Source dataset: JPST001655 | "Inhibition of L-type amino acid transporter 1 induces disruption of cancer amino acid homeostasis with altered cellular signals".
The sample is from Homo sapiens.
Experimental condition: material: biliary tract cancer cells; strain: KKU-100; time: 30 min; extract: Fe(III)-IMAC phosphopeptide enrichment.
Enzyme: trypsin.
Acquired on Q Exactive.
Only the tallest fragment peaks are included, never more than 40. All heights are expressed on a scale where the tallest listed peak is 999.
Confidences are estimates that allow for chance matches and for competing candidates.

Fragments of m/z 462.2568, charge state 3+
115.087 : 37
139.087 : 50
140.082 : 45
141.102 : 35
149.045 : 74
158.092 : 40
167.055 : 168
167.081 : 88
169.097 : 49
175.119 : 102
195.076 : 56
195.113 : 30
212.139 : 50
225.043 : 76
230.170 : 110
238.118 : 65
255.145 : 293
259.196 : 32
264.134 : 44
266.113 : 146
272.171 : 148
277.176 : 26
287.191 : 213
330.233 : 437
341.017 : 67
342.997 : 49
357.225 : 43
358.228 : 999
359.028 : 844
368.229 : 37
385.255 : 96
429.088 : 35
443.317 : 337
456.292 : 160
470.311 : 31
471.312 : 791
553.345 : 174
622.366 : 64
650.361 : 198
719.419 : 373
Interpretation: (+229.16)-GALPPS(+79.97)PALPR
Reliability: 99%
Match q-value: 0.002
Precursor neutral mass: 1383.749 Da
Stretches of unproven order: P4-S6
Ions assigned: {"internal PA-CO": 141.102, "y1-NH3": 158.092, "internal PA": 169.097, "y1": 175.119, "internal PP": 195.113, "intact tag": 230.170, "y2-NH3": 255.145, "a1": 259.196, "y2": 272.171, "y5++": 277.176, "b1": 287.191, "a2": 330.233, "b2": 358.228, "y3-NH3": 368.229, "y3": 385.255, "a3": 443.317, "y4": 456.292, "b3": 471.312, "y5": 553.345, "y6-H3PO4": 622.366, "y7-H3PO4": 719.419}